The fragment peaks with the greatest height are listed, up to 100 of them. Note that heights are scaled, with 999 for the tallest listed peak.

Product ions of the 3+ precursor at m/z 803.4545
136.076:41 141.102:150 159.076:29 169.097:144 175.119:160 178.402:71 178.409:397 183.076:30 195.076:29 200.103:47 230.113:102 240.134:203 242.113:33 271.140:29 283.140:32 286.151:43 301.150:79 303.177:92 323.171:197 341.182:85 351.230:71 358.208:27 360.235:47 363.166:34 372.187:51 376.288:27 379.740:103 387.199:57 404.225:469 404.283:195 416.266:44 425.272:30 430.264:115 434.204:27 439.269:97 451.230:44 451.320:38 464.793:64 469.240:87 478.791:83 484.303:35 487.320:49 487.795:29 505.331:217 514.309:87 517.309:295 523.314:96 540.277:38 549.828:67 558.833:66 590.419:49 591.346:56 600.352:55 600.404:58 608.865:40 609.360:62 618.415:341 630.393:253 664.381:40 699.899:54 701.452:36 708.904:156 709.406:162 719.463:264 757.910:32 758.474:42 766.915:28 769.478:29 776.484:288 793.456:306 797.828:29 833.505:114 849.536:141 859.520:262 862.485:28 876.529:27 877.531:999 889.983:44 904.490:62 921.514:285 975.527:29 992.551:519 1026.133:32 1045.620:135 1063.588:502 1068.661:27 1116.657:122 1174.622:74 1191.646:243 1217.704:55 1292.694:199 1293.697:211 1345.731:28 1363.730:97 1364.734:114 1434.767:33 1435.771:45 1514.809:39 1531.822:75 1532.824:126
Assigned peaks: 136.08 immonium Y; 141.10 int PA-CO; 159.08 int TG; 169.10 int PA; 175.12 y1; 200.10 int QA; 230.11 int TQ; 240.13 int PAA; 271.14 int QAA; 283.14 int ATQ-H2O; 286.15 y2-NH3; 301.15 int ATQ; 303.18 y2; 341.18 int TPAA; 363.17 int AQY; 372.19 int AATQ; 376.29 a1; 387.20 y3-NH3; 404.23 y3; 404.28 b1; 434.20 int AAQY; 469.24 int PAATQ; 487.32 b2-H2O; 505.33 b2; 517.31 y4; 540.28 int PAATQA; 590.42 a3; 600.40 b3-H2O; 618.42 b3; 630.39 y5; 701.45 b4-H2O; 719.46 b4; 758.47 b5-H2O; 776.48 b5; 793.46 y6; 849.54 a6; 859.52 b6-H2O; 877.53 b6; 904.49 y7-NH3; 921.51 y7; 975.53 y8-NH3; 992.55 y8; 1045.62 b8; 1063.59 y9; 1116.66 b9; 1174.62 y10-NH3; 1191.65 y10; 1217.70 b10; 1292.69 y11; 1293.70 y11 M+1; 1345.73 y12-H2O; 1363.73 y12; 1364.73 y12 M+1; 1434.77 y13; 1435.77 y13 M+1; 1531.82 y14; 1532.82 y14 M+1
Call: [TMTpro]-VTITGTPAATQAAQYLITQR - 0.99
Modifications: a TMTpro tag on the N-terminus
Elemental formula: C100[13C]7H179N27[15N]2O33
Theoretical neutral mass: 2407.3396 Da
Matched intensity: 75%
Bonds covered: 19 of 19
Source protein: RNA-binding protein Nova-1 (NOVA1, P51513)
Species: Homo sapiens
Order not shown by the fragments: none

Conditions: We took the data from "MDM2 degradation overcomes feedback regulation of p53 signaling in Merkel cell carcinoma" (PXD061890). Sample source (organism): Homo sapiens. Enzyme: trypsin. Instrument: Orbitrap Fusion Lumos; fragmentation: HCD.